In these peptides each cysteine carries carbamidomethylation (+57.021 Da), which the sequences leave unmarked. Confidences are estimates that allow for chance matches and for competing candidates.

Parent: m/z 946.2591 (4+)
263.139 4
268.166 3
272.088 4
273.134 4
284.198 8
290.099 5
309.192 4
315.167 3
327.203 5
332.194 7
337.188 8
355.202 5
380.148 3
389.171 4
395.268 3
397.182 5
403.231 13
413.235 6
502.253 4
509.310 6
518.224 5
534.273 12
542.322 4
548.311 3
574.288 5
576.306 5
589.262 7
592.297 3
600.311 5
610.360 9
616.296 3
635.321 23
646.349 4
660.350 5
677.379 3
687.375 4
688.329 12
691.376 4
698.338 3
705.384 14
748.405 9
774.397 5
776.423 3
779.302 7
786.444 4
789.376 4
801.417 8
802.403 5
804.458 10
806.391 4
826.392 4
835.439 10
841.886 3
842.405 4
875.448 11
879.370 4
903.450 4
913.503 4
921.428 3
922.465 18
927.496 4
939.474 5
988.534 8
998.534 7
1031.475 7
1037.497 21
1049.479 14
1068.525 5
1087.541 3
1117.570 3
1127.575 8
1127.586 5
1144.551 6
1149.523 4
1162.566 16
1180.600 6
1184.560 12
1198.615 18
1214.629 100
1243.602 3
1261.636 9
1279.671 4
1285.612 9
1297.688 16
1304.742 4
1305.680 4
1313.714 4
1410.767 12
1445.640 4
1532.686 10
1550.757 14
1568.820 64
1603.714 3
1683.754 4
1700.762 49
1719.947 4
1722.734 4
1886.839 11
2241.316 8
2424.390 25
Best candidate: VYESLLVPGLLQTPGYAEAVIPGTVPELTQEQLEK
Confidence: 90%
PTMs: none; Molecular formula: C173H277N39O55; Theoretical neutral mass: 3781.0077 Da; Precursor mass error: -0.1 ppm; Bond coverage: 12 of 34; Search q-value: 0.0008; From protein: Helix-turn-helix domain protein (SRIMR7_23130, A0ABY3Z6C7); Protein positions: 112-146; Organism: Streptomyces rimosus; Observed mass: 3781.007 Da; Order not fixed by the main ion series: V1-Y2, E3-L5, P8-I21, P22-T24, E31-K35
Peaks accounted for: 263.139 = b2; 268.166 = internal-PGL; 284.198 = internal-GLL; 315.167 = y5-17(2+); 380.148 = internal-YES; 509.310 = internal-PGLLQ; 518.224 = internal-PGYAE; 574.288 = b5-18; 589.262 = internal-PGYAEA; 592.297 = b5; 610.360 = internal-PGLLQT; 646.349 = y5; 687.375 = b6-18; 698.338 = internal-PELTQE; 705.384 = b6; 774.397 = y6; 786.444 = b7-18; 804.458 = b7; 875.448 = y7; 988.534 = y8; 1117.570 = y9; 1127.586 = y21-18(2+); 1214.629 = y10; 1313.714 = y11; 1568.820 = y14

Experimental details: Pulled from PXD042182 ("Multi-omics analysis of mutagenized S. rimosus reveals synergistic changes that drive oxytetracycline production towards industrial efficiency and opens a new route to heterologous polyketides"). Species of origin: Streptomyces rimosus subsp. rimosus. Sample details: material: cells. Protein digestion was performed with trypsin. Analysis was carried out on Q Exactive HF. Note that fragments of known charge are reported as if singly charged.